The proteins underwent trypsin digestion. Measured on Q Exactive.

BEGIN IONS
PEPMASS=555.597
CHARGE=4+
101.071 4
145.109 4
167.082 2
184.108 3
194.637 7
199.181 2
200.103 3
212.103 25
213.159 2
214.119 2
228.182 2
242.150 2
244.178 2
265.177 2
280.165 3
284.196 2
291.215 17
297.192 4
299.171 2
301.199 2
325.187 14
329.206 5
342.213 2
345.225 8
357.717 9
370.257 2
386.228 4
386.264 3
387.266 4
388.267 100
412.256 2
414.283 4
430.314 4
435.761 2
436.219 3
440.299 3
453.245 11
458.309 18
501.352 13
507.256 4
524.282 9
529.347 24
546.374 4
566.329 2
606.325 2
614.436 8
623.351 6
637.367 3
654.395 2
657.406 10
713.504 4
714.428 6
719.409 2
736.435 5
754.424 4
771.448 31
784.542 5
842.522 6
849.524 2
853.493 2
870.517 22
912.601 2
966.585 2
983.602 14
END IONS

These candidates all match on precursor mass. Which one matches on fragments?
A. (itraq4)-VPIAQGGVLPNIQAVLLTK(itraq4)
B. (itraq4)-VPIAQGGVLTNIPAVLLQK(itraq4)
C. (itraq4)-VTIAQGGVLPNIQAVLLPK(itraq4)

(itraq4)-VTIAQGGVLPNIQAVLLPK(itraq4), labeled C.

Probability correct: 0.99
Assigned peaks:
Q immonium	101.071
whole tag	145.109
internal PN-CO	184.108
y2++	194.637
internal AQ	200.103
internal PN	212.103
internal VL	213.159
internal GGV	214.119
internal IQ	242.150
b1	244.178
internal AVL	284.196
y1	291.215
internal QAV	299.171
internal LPN	325.187
b2	345.225
y2-H2O	370.257
y2	388.267
internal IQAV	412.256
a3	430.314
b3-H2O	440.299
internal PNIQ	453.245
b3	458.309
y3	501.352
internal PNIQA	524.282
b4	529.347
y4	614.436
internal PNIQAV	623.351
b5	657.406
y5	713.504
b6	714.428
b7-NH3	754.424
b7	771.448
y6	784.542
a8	842.522
b8-NH3	853.493
b8	870.517
y7	912.601
b9	983.602